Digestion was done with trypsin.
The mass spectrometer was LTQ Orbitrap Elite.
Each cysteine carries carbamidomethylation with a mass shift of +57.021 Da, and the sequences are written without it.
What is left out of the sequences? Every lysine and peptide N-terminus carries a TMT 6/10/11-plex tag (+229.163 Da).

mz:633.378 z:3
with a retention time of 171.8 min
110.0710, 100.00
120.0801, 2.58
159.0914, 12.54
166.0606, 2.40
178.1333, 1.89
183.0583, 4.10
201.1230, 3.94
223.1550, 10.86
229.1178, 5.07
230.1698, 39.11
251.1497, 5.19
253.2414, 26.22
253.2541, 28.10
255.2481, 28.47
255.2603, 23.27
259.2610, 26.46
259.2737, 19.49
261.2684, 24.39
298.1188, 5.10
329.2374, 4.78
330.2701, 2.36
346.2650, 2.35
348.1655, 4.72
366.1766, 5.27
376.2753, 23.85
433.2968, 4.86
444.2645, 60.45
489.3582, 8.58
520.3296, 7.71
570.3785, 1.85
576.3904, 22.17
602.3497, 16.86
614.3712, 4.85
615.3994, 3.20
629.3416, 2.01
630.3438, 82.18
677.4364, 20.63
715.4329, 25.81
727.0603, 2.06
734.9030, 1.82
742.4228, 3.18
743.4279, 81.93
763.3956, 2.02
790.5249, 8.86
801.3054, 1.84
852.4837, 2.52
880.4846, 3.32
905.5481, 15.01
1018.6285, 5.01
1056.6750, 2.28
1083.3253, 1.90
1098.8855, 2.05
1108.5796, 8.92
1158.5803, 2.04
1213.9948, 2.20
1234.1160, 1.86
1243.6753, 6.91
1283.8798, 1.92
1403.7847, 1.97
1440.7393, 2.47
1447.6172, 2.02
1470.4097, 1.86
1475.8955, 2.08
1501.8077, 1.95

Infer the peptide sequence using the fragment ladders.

The precursor is at m/z 633.378, its charge is 3+, and its neutral mass is 1897.112 Da.

y series, reading in from the C-terminus, initial value water plus a proton (19.018):
y1 376.2753: +357.2575 = K(+229.16)
y2 489.3582: +113.0829 = L/I
y3 576.3904: +87.0322 = S
y4 677.4364: +101.0460 = T
y5 790.5249: +113.0885 = L/I
y6 905.5481: +115.0232 = D
y7 1018.6285: +113.0804 = L/I
Interval from the last y ion to the full peptide (MH+): 879.49 = an unassigned stretch

b ladder, starting at 1.007 for a proton, read from the N-terminus:
b1 329.2374: +328.2301 = V with the terminal +229.16
b2 444.2645: +115.0271 = D
b3 630.3438: +186.0793 = W
b4 743.4279: +113.0841 = L/I
b5 880.4846: +137.0567 = H

Spectrum assigned to VDWLHIDLTSLK (calc. 1897.108 Da). Telling L from I takes more than these masses.

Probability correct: 0.99
Peak annotations: y1 = 376.28 | y2 = 489.36 | y3 = 576.39 | y4 = 677.44 | y5 = 790.52 | y6 = 905.55 | y7 = 1018.63 | b1 = 329.24 | b2 = 444.26 | b3 = 630.34 | b4 = 743.43 | b5 = 880.48 | a3 = 602.35 | a4 = 715.43 | int(SL) = 201.12 | int(LH-CO) = 223.16 | int(ID) = 229.12 | int(LH) = 251.15 | int(HID) = 366.18 | immonium H = 110.07 | immonium W = 159.09 | tag ion = 230.17